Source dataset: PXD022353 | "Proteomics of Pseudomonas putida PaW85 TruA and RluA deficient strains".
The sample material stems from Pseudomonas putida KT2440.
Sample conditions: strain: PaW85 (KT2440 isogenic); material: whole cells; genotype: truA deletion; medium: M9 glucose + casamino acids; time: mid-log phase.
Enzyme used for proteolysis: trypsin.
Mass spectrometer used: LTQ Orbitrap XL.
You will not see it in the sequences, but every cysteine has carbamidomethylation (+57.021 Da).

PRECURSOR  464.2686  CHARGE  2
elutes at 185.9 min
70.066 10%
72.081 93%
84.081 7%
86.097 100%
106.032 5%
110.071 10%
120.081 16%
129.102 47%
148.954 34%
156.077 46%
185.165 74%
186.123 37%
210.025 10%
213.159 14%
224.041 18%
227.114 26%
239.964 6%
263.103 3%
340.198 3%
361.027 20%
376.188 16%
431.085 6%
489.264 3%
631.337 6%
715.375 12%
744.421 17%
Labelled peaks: {"156.077": "y1", "227.114": "y2", "340.198": "y3", "715.375": "y6", "213.159": "b2", "185.165": "a2", "263.103": "int(DF)", "376.188": "int(LDF)", "72.081": "immonium V", "86.097": "immonium L/I", "110.071": "immonium H", "120.081": "immonium F"}
Possible sequences: {"VLDFLLAH": 0.99}
Modified residues: none | Molecular formula: C45H70N10O11 | Matched intensity: 65% | Backbone bonds with an ion: 4 of 7 | Protein match: 3-oxoadipate enol-lactonase 2 (pcaD, Q88N36) | Position in protein: 256-263 | Taxon: Pseudomonas putida